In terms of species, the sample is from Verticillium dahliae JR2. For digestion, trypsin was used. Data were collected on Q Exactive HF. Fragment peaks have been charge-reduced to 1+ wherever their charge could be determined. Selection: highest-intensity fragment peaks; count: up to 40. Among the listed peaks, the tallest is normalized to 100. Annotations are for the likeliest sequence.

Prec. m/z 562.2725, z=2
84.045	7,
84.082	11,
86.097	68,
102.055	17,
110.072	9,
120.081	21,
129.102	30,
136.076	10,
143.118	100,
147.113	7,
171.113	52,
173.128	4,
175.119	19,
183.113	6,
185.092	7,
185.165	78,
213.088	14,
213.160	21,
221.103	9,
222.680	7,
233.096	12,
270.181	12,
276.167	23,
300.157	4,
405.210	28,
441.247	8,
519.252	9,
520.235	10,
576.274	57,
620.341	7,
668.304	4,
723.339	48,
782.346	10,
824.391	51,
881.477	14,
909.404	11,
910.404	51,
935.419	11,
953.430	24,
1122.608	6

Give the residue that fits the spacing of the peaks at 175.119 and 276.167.
Here the gap is 101.048, a match for threonine (T) with its residue mass of 101.048.

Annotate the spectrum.
175.12 = y1 +R; 276.17 = y2 +T; 405.21 = y3 +E; 519.25 = y4 +N; 576.27 = y5 +G; 723.34 = y6 +F; 824.39 = y7 +T; 953.43 = y8 +E; 171.11 = b2 +GL; 300.16 = b3 +E; 935.42 = y8-H2O; 143.12 = a2; 84.05 = imm. E-H2O; 86.10 = imm. L/I; 102.06 = imm. E; 120.08 = imm. F

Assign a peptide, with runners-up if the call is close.
1. GLETFGNETR (confidence 0.99)

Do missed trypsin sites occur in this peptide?
There are none.

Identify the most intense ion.
The signal at m/z 143.118 is annotated a2: the first 2 residues (GL), charge 1+, minus CO.

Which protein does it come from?
leucine--tRNA ligase (VDGE_07663, A0A444S4N3), residues 648 to 657; it is shared, with other genes numbering 1.